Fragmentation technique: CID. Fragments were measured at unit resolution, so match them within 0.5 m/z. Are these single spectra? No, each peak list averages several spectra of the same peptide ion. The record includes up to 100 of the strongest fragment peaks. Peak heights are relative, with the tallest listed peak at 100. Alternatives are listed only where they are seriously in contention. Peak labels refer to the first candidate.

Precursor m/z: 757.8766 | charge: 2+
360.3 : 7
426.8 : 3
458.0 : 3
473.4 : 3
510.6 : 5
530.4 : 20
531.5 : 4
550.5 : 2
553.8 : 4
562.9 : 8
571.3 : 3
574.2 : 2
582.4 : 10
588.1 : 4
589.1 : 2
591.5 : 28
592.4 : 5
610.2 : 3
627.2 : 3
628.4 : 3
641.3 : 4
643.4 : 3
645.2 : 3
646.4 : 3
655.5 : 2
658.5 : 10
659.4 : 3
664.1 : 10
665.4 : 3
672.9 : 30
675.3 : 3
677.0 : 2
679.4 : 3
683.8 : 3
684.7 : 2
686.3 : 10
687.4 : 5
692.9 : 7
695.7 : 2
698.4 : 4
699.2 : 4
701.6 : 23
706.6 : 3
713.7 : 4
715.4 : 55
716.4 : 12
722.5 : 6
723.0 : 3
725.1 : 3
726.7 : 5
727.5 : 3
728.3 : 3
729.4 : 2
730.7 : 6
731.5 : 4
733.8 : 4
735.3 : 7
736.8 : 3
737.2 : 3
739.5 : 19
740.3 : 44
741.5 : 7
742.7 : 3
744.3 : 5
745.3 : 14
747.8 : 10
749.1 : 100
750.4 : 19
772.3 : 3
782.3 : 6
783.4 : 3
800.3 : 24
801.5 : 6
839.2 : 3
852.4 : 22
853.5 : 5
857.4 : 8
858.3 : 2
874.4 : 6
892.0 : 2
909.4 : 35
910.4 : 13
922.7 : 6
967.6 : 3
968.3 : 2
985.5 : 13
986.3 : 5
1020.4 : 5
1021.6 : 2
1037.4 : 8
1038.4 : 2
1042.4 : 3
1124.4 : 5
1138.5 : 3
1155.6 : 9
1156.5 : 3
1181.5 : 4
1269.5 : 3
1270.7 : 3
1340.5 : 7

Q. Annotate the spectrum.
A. 360.3 y3 +NAR | 473.4 y4 +L | 530.4 y5 +G | 658.5 y6 +Q | 715.4 y7 +G | 852.4 y8 +H | 909.4 y9 +G | 1037.4 y10 +Q | 1181.5 y12 +GS | 591.5 y12++ | 672.9 y13++ +Y | 701.6 y14++ +G | 800.3 b8 | 857.4 b9 +G | 985.5 b10 +Q | 1042.4 b11 +G | 1155.6 b12 +L | 1269.5 b13 +N | 1340.5 b14 +A | 641.3 y6-NH3 | 698.4 y7-NH3 | 582.4 y12-H2O++ | 664.1 y13-H2O++ | 782.3 b8-H2O | 1138.5 b12-NH3 | 749.1 prec-H2O++ | 531.5 y5 M+1 | 659.4 y6 M+1 | 716.4 y7 M+1 | 853.5 y8 M+1 | 858.3 b9 M+1 | 910.4 y9 M+1 | 1038.4 y10 M+1 | 1156.5 b12 M+1 | 1270.7 b13 M+1

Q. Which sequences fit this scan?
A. IGYGSQGHGQGLNAR [99%]

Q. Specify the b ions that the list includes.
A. b8, b9, b10, b11, b12, b13 and b14.

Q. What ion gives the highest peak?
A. The peak at m/z 749.1 is assigned to prec-H2O++, which represents the whole peptide after loss of water.